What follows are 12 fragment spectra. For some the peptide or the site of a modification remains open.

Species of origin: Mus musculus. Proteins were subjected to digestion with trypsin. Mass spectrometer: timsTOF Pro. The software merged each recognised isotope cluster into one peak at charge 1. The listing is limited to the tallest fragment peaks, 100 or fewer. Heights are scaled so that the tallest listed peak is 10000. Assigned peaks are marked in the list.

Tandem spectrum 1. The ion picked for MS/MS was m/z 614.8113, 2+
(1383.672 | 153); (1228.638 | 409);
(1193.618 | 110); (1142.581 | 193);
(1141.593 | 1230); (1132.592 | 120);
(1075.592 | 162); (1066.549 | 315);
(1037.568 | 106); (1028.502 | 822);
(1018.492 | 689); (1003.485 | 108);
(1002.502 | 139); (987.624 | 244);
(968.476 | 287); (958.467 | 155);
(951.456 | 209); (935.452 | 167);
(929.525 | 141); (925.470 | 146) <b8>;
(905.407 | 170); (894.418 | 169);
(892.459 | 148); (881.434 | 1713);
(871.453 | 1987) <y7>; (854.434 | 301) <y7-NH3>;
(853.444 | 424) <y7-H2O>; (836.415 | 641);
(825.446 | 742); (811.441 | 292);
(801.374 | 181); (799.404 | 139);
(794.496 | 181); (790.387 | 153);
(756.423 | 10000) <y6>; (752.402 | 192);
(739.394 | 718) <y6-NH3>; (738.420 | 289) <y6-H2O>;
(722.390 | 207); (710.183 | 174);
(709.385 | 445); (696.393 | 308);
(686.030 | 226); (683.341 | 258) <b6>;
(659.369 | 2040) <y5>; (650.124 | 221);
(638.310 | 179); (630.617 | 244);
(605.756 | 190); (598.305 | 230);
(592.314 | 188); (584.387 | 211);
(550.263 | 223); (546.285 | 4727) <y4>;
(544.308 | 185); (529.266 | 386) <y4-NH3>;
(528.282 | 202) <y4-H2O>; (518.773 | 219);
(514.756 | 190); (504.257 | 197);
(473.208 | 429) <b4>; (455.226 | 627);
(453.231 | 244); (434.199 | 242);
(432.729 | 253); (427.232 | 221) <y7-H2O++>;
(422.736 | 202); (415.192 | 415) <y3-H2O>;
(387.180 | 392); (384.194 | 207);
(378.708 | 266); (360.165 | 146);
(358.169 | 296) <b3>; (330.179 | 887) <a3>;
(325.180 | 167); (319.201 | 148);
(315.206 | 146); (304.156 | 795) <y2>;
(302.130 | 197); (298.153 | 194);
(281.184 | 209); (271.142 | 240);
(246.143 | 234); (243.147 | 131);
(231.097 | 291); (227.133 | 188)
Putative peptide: D[Dehydrated]LFDPIIEER
Reliability: moderate, 80%

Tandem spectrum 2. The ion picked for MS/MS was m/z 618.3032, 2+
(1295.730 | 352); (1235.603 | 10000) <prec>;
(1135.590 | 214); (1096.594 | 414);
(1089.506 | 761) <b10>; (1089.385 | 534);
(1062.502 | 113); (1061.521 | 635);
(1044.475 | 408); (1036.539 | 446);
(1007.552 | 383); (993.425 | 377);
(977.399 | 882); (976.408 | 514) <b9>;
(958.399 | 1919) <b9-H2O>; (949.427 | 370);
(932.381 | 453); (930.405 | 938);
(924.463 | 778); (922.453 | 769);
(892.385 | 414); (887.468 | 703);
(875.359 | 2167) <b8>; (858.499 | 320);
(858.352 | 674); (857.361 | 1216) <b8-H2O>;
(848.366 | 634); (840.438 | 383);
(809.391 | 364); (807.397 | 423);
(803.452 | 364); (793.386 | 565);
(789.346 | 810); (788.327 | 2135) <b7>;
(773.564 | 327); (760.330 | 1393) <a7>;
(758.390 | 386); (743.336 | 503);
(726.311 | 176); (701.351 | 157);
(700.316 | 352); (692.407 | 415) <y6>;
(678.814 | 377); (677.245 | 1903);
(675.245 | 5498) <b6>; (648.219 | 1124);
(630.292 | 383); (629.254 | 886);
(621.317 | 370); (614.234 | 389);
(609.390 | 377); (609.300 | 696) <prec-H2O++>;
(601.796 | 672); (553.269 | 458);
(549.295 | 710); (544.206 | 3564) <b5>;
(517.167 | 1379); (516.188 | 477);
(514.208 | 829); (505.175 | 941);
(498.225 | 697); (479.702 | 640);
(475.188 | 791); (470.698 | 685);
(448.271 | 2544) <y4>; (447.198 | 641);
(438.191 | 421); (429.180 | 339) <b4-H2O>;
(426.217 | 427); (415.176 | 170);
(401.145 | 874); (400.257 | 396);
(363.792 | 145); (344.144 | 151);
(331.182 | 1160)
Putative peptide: M[Oxidation]ALDD[Dehydrated]MISTLK
Reliability: very weak, 25%
Also possible: M[Oxidation]ALD[Dehydrated]DMISTLK (very weak, 20%)
Too few site-determining ions to place the modification firmly.

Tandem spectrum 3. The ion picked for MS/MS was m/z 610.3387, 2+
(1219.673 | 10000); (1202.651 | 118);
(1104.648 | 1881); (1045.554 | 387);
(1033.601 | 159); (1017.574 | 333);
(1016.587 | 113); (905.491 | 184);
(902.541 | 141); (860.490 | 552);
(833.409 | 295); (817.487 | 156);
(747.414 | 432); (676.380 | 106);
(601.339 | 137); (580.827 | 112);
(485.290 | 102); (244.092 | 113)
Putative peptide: no reliable match

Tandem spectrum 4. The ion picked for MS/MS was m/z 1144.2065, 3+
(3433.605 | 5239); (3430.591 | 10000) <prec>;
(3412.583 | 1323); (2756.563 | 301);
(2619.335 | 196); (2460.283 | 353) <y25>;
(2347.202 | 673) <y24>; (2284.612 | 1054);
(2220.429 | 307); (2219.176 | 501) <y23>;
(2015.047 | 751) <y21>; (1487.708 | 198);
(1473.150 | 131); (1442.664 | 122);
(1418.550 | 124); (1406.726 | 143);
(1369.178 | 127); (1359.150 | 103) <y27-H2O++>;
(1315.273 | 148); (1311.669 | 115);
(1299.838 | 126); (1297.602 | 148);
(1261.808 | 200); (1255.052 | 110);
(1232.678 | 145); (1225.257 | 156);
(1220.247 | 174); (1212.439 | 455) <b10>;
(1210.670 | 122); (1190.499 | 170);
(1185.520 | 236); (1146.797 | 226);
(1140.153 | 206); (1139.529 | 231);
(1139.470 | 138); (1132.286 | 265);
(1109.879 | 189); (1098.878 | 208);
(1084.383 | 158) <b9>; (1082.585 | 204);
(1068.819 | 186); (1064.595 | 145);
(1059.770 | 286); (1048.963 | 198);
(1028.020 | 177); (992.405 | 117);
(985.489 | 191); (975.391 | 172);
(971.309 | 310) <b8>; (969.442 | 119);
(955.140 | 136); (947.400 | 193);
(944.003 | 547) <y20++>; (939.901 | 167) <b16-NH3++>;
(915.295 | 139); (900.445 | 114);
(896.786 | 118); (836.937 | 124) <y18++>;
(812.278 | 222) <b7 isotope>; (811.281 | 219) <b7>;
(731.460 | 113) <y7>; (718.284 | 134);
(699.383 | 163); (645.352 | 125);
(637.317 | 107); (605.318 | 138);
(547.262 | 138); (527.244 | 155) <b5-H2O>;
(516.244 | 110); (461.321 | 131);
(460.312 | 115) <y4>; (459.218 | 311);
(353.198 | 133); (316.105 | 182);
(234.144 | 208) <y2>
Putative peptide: KEAESC[Trioxidation]DC[Carbamidomethyl]LQGFQLTHSLGGGTGSGMGTLLISK
Reliability: weak, 40%

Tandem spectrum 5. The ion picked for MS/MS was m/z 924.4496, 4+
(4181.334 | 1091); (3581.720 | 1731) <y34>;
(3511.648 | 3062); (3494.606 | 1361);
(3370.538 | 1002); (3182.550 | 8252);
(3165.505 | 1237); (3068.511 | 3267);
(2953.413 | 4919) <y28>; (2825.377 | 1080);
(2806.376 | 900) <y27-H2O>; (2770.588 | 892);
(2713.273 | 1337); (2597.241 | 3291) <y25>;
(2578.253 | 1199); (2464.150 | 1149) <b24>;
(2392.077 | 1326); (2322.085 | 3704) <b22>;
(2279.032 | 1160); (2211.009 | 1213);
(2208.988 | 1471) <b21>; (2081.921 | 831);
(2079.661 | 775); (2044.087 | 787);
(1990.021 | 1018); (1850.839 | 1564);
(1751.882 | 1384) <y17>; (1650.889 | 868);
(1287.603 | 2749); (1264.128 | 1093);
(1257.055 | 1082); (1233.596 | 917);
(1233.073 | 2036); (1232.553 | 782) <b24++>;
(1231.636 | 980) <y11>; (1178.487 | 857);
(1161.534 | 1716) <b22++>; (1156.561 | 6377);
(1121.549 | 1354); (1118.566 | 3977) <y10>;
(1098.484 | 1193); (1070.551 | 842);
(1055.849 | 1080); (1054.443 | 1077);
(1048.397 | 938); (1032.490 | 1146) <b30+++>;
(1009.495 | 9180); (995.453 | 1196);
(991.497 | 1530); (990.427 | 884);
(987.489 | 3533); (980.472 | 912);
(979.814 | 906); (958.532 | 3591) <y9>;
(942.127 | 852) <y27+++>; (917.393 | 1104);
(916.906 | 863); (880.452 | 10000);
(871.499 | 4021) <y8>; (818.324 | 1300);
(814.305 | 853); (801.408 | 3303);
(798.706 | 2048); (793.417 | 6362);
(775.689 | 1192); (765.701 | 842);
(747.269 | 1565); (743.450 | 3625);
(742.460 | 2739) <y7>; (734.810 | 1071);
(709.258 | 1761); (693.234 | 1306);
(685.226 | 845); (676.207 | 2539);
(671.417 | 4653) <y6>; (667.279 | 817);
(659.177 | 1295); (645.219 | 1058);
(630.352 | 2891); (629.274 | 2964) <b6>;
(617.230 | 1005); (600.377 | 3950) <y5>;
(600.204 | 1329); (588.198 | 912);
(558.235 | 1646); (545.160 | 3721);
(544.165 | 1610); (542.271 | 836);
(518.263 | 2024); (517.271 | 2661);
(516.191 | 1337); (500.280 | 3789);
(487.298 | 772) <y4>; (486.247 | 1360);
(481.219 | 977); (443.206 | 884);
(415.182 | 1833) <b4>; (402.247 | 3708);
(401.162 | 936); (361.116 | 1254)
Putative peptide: LADDVDLEQVANETHGHVGADLAALC[Carbamidomethyl]SEAALQAIR, carrying a sodium ion in place of a proton (+21.982 Da) at an undetermined site
Reliability: strong, 90%

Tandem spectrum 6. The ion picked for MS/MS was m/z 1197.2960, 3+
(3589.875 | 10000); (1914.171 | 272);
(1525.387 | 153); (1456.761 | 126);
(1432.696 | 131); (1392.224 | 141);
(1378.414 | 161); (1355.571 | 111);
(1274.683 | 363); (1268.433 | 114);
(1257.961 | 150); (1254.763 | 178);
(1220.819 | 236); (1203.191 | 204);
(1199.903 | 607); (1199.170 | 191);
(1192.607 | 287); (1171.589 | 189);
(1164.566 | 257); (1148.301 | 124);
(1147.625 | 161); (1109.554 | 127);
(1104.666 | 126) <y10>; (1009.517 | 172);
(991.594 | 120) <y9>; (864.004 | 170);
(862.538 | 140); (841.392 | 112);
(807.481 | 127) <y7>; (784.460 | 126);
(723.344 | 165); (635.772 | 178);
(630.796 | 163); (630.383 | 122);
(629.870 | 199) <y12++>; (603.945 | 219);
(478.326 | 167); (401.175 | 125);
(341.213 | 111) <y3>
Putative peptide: SPASSTFLPSPHSSAGPQEPPASLPGLIAQPQLPPK with an M+1 precursor
Reliability: very weak, 35%
Also possible: SPASSTFLPSPHSSAGPQ[Deamidated]EPPASLPGLIAQPQLPPK (very weak, 20%)
A deamidated peptide is hard to tell from a heavier isotope of the unmodified one.

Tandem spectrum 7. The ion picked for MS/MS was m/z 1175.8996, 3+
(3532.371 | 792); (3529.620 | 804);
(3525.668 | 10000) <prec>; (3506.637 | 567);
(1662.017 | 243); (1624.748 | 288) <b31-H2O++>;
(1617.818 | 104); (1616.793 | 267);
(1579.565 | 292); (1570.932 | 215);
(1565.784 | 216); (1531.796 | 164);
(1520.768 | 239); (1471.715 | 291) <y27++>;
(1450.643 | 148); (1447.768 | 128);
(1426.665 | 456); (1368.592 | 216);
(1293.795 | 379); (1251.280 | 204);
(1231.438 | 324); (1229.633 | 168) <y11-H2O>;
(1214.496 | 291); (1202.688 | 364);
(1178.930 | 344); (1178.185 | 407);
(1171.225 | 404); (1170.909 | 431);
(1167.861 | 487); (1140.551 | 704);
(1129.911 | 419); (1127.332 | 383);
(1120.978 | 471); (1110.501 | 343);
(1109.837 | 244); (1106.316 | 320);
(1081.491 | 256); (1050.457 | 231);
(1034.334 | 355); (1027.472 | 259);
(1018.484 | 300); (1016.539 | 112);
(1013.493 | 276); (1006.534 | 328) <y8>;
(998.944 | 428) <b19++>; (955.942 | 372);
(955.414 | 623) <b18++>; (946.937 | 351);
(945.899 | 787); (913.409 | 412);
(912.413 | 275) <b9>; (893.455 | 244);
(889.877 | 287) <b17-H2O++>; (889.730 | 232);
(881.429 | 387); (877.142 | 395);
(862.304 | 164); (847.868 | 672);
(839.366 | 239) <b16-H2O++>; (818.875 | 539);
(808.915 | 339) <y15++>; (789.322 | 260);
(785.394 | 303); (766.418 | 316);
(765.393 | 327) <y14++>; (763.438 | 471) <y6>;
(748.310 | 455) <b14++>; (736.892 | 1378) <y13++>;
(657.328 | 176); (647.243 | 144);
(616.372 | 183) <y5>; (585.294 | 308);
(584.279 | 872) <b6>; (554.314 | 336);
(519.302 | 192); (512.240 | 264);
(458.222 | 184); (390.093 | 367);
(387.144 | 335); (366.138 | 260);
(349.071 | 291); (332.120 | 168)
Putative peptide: C[Carbamidomethyl]PAGVVPAC[Carbamidomethyl]HN[Deamidated]SEDTVTISGPQAAVNEFVEQLK
Reliability: very weak, 30%
Also possible: C[Carbamidomethyl]PAGVVPAC[Carbamidomethyl]HNSEDTVTISGPQAAVNEFVEQLK with an M+1 precursor (very weak, 10%)
A deamidated peptide is hard to tell from a heavier isotope of the unmodified one.

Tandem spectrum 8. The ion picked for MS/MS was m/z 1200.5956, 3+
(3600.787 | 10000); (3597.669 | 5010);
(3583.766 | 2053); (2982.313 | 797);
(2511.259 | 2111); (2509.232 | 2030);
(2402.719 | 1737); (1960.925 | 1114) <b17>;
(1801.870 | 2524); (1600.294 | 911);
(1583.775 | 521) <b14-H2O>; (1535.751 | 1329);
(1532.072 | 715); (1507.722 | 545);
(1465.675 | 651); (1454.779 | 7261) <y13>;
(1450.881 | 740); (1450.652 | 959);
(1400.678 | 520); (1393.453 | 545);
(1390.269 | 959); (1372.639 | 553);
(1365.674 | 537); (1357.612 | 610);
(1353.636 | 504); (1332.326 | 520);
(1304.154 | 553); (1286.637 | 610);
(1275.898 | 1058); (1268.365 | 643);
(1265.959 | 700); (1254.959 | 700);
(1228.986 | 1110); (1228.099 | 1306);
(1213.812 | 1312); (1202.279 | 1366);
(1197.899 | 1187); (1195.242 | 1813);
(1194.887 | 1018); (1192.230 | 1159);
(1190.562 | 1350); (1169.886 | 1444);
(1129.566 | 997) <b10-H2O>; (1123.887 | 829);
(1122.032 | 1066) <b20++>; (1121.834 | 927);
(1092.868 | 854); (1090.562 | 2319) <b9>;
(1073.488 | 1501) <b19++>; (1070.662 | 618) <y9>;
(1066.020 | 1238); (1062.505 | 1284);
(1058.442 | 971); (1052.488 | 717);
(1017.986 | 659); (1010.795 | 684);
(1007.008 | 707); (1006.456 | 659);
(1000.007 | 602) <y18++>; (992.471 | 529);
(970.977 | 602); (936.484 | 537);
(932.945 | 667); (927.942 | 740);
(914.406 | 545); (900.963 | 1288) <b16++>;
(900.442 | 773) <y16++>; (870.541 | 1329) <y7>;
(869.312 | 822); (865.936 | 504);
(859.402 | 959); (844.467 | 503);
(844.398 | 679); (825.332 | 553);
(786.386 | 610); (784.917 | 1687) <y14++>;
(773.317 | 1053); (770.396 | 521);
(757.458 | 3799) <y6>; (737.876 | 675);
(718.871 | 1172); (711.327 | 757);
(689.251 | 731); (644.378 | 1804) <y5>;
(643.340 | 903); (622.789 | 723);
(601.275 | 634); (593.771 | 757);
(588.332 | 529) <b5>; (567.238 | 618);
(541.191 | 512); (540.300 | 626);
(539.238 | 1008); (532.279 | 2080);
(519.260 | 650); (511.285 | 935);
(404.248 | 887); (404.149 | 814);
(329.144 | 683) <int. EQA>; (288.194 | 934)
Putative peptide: DVIFLKDC[Carbamidomethyl]VGPEVEQAC[Carbamidomethyl]ANPDN[Deamidated]GSIILLENLR
Reliability: moderate, 80%

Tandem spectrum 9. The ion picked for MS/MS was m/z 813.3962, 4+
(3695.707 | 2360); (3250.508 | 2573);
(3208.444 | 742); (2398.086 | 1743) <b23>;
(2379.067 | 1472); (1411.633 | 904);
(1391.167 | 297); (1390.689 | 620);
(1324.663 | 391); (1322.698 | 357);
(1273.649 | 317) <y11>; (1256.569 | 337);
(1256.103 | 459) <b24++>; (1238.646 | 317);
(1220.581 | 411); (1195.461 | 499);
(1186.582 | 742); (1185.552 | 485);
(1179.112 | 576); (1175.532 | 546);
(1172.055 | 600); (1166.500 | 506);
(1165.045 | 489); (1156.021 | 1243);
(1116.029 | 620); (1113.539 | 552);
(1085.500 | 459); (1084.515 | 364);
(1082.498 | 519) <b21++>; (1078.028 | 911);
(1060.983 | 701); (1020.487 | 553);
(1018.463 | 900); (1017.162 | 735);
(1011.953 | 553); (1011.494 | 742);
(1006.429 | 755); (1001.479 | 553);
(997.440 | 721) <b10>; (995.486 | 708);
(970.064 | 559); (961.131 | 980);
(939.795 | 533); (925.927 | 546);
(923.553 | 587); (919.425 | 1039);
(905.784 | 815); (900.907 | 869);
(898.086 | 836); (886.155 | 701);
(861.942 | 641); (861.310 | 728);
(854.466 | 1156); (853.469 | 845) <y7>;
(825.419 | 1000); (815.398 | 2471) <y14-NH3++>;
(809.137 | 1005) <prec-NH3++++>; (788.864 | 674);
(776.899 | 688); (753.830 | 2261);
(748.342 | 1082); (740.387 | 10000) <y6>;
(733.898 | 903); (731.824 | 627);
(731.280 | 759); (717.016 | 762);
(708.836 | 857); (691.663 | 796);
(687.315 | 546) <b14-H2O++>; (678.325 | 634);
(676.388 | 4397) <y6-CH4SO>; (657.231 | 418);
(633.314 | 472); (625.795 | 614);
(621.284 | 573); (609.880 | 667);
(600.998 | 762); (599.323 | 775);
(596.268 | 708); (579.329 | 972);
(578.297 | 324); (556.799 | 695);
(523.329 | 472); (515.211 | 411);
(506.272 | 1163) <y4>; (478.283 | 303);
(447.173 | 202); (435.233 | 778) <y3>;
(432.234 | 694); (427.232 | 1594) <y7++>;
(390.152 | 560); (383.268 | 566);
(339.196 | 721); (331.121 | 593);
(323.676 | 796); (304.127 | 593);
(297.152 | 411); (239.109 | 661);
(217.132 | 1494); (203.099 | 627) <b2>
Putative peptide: TTGIVLDSGDGVTHNVPIYEGYALPHAIM[Oxidation]R with a potassium ion in place of a proton (+37.956 Da); the site is not settled
Reliability: weak, 40%

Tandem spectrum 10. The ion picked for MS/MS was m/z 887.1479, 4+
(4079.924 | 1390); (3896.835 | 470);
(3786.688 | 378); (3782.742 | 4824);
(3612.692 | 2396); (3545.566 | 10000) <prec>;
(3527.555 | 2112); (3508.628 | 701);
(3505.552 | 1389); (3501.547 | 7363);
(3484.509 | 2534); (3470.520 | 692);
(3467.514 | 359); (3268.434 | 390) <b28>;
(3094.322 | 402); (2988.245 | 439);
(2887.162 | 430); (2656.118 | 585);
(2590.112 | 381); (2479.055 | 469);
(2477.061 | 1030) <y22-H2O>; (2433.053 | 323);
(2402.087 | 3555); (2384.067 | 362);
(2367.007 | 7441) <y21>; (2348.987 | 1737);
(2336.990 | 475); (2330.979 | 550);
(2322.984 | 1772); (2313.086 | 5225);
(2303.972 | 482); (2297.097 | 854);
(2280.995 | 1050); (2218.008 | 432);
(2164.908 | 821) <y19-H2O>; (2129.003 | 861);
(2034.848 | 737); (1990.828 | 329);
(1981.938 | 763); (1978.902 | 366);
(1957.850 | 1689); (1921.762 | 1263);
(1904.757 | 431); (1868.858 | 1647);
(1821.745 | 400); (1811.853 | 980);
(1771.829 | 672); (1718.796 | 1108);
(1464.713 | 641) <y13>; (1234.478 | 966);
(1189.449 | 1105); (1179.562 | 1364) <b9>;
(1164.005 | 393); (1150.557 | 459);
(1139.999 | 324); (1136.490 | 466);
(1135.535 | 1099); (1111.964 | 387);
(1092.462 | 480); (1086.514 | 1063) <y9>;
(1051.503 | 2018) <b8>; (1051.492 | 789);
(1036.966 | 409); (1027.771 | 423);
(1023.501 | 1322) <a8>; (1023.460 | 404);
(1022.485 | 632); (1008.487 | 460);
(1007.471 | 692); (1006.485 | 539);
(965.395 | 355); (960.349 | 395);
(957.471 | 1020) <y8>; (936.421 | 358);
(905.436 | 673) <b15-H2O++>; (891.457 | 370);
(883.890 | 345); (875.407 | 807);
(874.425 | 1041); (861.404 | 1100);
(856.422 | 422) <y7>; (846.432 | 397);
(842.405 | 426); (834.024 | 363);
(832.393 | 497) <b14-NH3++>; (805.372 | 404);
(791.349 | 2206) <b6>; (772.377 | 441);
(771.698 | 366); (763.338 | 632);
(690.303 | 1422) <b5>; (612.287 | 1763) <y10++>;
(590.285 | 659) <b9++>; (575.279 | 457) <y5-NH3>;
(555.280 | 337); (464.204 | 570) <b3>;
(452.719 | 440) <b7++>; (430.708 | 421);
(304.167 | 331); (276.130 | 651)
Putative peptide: FRC[Carbamidomethyl]PETLFQPSFIGM[Oxidation]ESAGIHETTYNSIMK and a calcium ion in place of two protons (+37.947 Da), position not fixed by the fragments
Reliability: very weak, 30%
Also possible: FRC[Carbamidomethyl]PETLFQP[Oxidation]SFIGMESAGIHETTYNSIMK and a calcium ion in place of two protons (+37.947 Da), position not fixed by the fragments (very weak, 5%)
Too few site-determining ions to place the modification firmly.

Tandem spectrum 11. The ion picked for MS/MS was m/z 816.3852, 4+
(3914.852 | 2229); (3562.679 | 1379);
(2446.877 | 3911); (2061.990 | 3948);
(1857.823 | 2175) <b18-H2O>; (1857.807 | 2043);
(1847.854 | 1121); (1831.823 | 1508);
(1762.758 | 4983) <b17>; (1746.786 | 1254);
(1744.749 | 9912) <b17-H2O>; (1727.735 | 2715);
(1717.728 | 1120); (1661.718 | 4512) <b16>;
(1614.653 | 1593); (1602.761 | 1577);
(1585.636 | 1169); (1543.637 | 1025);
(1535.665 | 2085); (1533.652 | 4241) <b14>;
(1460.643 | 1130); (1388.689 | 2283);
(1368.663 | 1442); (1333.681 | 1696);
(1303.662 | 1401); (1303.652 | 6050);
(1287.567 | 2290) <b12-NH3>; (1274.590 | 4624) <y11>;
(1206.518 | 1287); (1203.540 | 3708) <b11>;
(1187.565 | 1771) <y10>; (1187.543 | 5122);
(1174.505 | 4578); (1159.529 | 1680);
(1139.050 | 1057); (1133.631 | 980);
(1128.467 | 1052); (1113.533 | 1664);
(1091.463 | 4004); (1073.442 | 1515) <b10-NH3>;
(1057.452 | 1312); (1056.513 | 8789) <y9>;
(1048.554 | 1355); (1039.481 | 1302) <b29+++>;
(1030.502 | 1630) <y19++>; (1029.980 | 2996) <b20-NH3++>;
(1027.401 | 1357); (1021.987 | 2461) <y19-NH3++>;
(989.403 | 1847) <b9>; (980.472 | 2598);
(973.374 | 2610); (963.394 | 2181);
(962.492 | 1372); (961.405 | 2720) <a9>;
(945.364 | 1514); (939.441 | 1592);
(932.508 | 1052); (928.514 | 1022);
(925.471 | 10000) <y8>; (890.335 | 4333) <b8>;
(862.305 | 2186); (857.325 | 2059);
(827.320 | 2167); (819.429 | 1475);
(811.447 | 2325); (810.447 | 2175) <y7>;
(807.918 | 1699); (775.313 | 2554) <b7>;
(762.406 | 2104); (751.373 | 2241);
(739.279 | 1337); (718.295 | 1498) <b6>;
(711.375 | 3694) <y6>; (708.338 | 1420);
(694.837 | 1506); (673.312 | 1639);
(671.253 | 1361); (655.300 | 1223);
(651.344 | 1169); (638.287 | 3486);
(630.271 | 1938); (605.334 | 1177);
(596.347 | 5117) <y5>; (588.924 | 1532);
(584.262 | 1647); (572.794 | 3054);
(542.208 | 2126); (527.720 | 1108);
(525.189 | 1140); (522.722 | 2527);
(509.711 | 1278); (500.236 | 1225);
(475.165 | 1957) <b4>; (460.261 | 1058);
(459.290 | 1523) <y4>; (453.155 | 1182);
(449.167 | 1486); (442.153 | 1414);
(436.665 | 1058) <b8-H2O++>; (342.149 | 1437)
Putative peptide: M[Oxidation]MVD[Dehydrated]KDGDVTITNDGATILSMMDVDHQIAK
Reliability: weak, 50%
Also possible: MM[Oxidation]VD[Dehydrated]KDGDVTITNDGATILSMMDVDHQIAK (very weak, 20%); M[Oxidation]MVDKD[Dehydrated]GDVTITNDGATILSMMDVDHQIAK (very weak, 15%)
Too few site-determining ions to place the modification firmly.

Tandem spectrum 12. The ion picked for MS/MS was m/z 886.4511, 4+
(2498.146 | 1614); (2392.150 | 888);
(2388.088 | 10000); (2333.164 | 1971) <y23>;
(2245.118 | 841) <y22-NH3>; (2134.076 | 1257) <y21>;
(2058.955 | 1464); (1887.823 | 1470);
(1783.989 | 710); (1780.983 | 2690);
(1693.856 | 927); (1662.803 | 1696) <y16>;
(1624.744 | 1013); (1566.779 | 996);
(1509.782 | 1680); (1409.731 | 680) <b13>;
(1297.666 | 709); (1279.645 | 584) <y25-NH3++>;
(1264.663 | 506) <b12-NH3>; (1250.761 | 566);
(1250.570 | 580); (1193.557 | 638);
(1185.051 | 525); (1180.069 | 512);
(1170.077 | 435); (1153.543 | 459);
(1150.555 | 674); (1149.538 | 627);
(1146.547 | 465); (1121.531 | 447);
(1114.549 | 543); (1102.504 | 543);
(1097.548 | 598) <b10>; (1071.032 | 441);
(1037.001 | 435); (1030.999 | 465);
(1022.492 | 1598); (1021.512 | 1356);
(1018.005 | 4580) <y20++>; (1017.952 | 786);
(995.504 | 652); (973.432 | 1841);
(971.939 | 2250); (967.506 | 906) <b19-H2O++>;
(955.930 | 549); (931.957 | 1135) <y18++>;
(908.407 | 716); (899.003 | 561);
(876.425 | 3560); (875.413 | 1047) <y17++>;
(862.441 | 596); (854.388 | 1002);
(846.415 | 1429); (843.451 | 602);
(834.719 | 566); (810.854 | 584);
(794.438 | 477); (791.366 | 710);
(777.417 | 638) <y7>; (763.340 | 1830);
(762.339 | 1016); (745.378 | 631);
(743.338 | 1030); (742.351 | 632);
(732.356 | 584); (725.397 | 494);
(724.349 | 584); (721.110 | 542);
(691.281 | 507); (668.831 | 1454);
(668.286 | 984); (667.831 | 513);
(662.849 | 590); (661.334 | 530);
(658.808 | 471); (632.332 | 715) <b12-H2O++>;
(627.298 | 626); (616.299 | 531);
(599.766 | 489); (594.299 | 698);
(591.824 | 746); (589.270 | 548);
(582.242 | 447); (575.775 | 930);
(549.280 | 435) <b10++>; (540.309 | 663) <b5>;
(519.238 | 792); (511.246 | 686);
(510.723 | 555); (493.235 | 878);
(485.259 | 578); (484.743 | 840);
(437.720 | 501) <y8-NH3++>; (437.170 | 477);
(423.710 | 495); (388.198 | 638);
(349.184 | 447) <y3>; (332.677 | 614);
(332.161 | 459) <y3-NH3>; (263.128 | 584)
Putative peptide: QSKPVTTPEEIAQVATISAN[Deamidated]GDKDIGNIISDAMK
Reliability: weak, 50%
Also possible: QSKPVTTPEEIAQVATISANGDKDIGN[Deamidated]IISDAMK (very weak, 30%)
Too few site-determining ions to place the modification firmly.